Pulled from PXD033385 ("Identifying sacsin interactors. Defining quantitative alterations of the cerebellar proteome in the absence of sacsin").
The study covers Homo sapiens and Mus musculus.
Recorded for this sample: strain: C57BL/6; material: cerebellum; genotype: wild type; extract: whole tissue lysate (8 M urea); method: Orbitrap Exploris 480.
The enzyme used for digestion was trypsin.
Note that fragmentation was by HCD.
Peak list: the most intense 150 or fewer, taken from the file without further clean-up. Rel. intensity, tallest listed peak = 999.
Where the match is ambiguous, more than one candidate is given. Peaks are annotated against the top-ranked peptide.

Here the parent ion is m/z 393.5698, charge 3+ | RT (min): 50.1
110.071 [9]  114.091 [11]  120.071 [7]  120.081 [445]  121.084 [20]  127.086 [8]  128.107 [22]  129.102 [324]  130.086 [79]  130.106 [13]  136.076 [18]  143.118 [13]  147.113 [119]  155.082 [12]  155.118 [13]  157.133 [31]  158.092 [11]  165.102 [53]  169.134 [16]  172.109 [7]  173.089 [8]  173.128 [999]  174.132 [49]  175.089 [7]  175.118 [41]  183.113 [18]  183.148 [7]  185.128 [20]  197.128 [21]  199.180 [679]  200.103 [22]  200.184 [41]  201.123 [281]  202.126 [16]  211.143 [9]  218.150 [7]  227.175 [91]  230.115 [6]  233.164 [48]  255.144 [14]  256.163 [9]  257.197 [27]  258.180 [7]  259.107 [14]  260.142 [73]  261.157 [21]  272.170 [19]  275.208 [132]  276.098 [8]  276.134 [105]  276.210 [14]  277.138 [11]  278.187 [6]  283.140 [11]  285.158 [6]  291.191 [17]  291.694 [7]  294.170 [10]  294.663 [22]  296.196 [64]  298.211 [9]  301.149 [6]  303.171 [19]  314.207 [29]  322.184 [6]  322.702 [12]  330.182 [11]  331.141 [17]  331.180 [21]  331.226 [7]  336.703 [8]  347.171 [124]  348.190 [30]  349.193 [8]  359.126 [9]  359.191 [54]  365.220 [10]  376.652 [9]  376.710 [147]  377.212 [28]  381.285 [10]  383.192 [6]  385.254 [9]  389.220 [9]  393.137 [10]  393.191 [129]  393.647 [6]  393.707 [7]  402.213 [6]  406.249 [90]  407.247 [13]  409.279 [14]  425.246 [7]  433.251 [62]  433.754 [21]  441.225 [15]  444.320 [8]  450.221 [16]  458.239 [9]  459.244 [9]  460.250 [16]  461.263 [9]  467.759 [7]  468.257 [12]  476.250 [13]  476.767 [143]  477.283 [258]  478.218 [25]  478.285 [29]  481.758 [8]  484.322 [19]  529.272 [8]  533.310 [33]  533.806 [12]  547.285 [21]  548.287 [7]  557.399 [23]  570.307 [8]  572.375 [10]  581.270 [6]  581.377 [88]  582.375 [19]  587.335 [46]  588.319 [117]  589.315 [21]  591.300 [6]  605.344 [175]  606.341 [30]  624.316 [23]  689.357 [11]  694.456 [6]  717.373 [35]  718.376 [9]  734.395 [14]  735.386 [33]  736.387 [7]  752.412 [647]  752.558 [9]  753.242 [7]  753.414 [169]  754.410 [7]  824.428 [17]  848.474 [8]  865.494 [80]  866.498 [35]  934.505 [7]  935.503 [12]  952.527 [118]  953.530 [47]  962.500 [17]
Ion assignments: 147.11: y1 | 275.21: y2 | 406.25: y3 | 477.28: y4 | 605.34: y5 | 752.41: y6 | 376.71: y6^2 | 865.49: y7 | 433.25: y7^2 | 952.53: y8 | 476.77: y8^2 | 533.31: y9^2 | 227.18: b2 | 314.21: b3 | 129.10: y1-18 | 130.09: y1-17 | 257.20: y2-18 | 258.18: y2-17 | 389.22: y3-17 | 588.32: y5-17 | 294.66: y5-17^2 | 735.39: y6-17 | 848.47: y7-17 | 935.50: y8-17 | 467.76: y8-18^2 | 468.26: y8-17^2 | 296.20: b3-18 | 409.28: b4-18 | 199.18: a2 | 172.11: int QA-28 | 173.13: int IS-28 | 183.11: int IS-18 | 200.10: int QA | 201.12: int IS | 233.16: int LF-28 | 260.14: int MK | 261.16: int LF | 276.13: int FQ | 330.18: int SLF-18 | 331.14: int QAM | 331.18: int AMK | 347.17: int FQA | 348.19: int SLF | 476.25: int SLFQ | 120.08: F immonium | 121.08: F immonium isotope | 130.11: y1-18 isotope | 174.13: int IS-28 isotope | 200.18: a2 isotope | 202.13: int IS isotope | 276.21: y2 isotope | 277.14: int FQ isotope | 349.19: int SLF isotope | 377.21: y6^2 isotope | 433.75: y7^2 isotope | 478.29: y4 isotope | 736.39: y6-17 isotope | 753.41: y6 isotope | 866.50: y7 isotope | 953.53: y8 isotope
Plausible peptides: {"LISLFQAMKK": "very strong, 99%"}
Modifications: none
Chemical formula: C55H95N13O13S
Theoretical neutral mass: 1177.6893 Da
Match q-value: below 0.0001
Stretches of unproven order: none